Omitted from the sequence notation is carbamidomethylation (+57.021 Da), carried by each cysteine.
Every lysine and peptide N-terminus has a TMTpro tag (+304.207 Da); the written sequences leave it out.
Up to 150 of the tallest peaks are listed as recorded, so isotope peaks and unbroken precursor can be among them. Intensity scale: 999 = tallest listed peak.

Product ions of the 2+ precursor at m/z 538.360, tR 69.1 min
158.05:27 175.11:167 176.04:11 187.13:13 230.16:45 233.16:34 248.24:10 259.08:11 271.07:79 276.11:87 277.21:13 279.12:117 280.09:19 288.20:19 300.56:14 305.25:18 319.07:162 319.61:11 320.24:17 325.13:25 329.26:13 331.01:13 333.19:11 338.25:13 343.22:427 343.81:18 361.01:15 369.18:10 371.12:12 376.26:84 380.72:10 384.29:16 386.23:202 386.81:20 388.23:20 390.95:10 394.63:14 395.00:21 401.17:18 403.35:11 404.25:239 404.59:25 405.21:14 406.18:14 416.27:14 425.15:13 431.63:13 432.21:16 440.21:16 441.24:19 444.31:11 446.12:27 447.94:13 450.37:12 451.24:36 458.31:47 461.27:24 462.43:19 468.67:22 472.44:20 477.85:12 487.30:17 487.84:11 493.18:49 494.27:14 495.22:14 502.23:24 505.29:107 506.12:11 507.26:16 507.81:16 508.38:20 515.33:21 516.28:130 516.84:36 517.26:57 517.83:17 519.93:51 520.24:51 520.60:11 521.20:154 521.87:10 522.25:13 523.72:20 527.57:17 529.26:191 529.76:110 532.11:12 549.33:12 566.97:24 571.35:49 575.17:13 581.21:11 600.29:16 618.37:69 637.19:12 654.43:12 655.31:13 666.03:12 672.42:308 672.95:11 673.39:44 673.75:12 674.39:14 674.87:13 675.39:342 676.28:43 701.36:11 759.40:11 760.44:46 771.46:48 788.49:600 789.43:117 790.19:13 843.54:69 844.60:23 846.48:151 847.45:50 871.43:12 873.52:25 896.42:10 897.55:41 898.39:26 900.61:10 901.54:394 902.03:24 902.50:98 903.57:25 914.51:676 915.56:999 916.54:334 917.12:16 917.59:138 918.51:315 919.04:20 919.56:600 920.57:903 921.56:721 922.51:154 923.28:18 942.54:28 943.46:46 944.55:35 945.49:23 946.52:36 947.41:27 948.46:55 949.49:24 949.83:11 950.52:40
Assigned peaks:
158.05,y1-NH3
175.11,y1
376.26,a1
404.25,b1
458.31,y4
505.29,b2
506.12,b2 isotope
529.26,precursor-H2O 2+
571.35,y5
618.37,b3
672.42,y6
675.39,b4
676.28,b4 isotope
788.49,b5
789.43,b5 isotope
901.54,b6
Match: VTLGLIR
Assignment confidence: very strong, 99%
PTMs: only the fixed ones
Molecular formula: C43[13C]7H91N11[15N]2O12
Share of listed intensity explained: 24%
Cleavages seen: 6 of 6
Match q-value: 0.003
Taxon: Homo sapiens
Order not fixed by the main ion series: none

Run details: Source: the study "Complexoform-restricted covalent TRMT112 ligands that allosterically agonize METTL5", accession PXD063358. Origin (species): Homo sapiens. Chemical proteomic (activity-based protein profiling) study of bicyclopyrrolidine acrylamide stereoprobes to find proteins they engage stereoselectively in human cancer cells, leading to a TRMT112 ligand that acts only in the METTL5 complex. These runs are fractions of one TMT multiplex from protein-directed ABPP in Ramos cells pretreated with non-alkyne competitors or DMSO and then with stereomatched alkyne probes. Sample conditions: strain: Ramos; material: cells; extract: streptavidin enrichment of probe-labelled proteins (protein-directed ABPP); method: TMT multiplex, MS3, Orbitrap; multiplexed conditions: DMSO or competitors FWG-1A, FWG-1B, FWG-2A, FWG-2B (50 µM, 3 h) followed by alkyne probes FWG-3A, FWG-3B, FWG-4A, FWG-4B (10 µM, 1 h); fraction: 10. Digestion protease: trypsin. Dissociation method: CID. Fragment masses are of low resolution, good to about 0.5 m/z.